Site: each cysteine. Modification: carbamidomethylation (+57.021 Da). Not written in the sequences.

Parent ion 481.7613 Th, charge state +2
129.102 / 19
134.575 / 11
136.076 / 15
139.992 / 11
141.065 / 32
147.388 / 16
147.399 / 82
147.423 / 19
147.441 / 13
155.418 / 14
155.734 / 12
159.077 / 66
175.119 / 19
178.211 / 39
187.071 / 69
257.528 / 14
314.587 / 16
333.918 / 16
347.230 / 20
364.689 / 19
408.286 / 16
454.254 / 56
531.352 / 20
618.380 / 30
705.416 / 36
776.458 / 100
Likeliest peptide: ADASSALVTK 99%
Monoisotopic mass: 961.5080 Da | Mass error: +0.0 ppm | Bond coverage: 5 of 9 | Taxon: Trichoplusia ni | Measured neutral mass: 961.508 Da
Fragment annotation: y3 at 347.230; y5 at 531.352; y6 at 618.380; y7 at 705.416; y8 at 776.458; b2 at 187.071; y1-H2O at 129.102; a2 at 159.077

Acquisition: Organisms in this study: Spodoptera frugiperda and Trichoplusia ni. Sample conditions: strain: High Five; material: cells; extract: tryptic peptides, high pH reversed-phase prefractionated; method: MaxQuant Andromeda peak list, HCD FTMS. Proteins were proteolysed with trypsin. Where isotope peaks gave a fragment's charge, it was converted to its singly charged m/z.